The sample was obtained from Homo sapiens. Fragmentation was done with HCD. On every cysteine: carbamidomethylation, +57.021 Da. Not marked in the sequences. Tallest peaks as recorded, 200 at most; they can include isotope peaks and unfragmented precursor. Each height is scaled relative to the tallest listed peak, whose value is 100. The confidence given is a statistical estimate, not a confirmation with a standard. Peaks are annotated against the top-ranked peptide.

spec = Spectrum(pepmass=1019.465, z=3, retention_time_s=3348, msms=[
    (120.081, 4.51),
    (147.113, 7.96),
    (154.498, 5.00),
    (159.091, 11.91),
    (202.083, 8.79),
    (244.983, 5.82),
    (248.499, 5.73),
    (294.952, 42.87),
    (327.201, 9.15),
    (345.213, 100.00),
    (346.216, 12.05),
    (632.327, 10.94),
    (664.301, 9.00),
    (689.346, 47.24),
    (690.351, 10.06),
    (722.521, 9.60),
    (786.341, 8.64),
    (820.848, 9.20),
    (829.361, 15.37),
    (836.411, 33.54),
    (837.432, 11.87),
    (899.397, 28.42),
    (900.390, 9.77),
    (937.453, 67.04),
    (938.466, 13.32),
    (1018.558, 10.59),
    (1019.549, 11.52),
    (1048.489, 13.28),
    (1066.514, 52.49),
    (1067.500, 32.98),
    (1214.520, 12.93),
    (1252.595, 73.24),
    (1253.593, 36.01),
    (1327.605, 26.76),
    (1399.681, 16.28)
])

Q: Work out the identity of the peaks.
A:
- imm. F, 120.08
- y1, 147.11
- imm. W, 159.09
- b2, 202.08
- y3-H2O, 327.20
- y3, 345.21
- y3 isotope, 346.22
- y6, 632.33
- b12 2+, 664.30
- y7, 689.35
- y7 isotope, 690.35
- b15-NH3 2+, 820.85
- b15 2+, 829.36
- y8, 836.41
- b8, 899.40
- y9, 937.45
- y10-H2O, 1048.49
- y10, 1066.51
- b11, 1214.52
- y11, 1252.60
- y11 isotope, 1253.59
- b12, 1327.61
- y12, 1399.68

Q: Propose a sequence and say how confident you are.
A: NSGLDHFQNSNIDQSFWETFGSAEPTK, probability 0.99

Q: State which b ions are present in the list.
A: b2, b8, b11, b12 and b15.

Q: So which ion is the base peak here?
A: m/z 345.213 is y3: the last 3 residues (PTK), charge 1+.